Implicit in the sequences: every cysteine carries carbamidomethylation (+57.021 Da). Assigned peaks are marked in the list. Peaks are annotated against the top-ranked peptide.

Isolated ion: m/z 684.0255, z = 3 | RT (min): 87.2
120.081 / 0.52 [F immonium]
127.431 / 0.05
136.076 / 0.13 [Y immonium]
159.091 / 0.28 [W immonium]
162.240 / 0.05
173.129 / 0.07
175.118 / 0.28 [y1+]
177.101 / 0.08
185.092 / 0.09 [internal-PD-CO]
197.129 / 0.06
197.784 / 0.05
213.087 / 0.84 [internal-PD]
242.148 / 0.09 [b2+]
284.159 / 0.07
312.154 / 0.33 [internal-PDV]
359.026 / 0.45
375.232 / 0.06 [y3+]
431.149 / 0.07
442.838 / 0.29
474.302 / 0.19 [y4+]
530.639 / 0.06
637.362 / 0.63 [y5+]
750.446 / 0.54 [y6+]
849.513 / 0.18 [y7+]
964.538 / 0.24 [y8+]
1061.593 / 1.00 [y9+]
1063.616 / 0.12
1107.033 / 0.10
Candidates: {"QIWEDGFIPDVIYVSLR": "99%"}
Modified residues: none
Theoretical neutral mass: 2049.0571 Da
Precursor mass error: -1.2 ppm
Bonds covered: 9 of 16
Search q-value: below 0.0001
Precursor neutral mass: 2049.055 Da
Stretches of unproven order: Q1-I2, W3-I8, S15-L16

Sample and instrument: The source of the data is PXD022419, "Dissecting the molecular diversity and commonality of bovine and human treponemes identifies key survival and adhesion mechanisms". Conditions of this sample: material: cell pellet. The protease used was trypsin. Instrument used: Q Exactive.